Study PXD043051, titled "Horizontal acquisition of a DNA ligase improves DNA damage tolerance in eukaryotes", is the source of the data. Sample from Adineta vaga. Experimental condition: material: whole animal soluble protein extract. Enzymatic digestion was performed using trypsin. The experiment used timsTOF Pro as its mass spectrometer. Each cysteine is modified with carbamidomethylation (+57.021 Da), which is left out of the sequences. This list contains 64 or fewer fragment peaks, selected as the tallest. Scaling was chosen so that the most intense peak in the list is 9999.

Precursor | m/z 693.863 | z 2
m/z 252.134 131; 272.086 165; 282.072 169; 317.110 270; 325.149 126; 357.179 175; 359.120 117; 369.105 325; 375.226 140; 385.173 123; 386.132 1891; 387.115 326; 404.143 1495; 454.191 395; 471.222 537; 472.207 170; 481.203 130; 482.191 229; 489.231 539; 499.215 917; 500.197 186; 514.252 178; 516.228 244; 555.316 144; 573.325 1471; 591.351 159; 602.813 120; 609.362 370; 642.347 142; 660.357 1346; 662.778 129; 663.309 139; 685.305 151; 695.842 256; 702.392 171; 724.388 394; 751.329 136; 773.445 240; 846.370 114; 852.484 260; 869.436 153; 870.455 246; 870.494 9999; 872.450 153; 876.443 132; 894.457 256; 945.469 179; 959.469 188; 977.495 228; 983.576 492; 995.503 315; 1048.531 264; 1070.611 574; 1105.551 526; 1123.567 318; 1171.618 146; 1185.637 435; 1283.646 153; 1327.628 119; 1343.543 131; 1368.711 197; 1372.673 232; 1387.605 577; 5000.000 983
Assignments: 375.226 y3, 573.325 y5, 660.357 y6, 773.445 y7, 870.494 y8, 1070.611 y10, 1185.637 y11, 317.110 b3, 555.316 y5-H2O, 642.347 y6-H2O, 852.484 y8-H2O, 499.215 b5-H2O, 500.197 b5-NH3, 609.362 PLSPTL internal
Potential peptides:
1) NSDTVPLSPTLDK (secure)
Modifications: none
Calculated mass: 1385.7038 Da
Explained intensity: 52%
Bonds covered: 7 of 12
Protein match: Serine/threonine-protein phosphatase 2A activator (BJG266_LOCUS3145, A0A814XYN9)
Order not fixed by the main ion series: N1-S2, T4-V5, P9-T10, L11-K13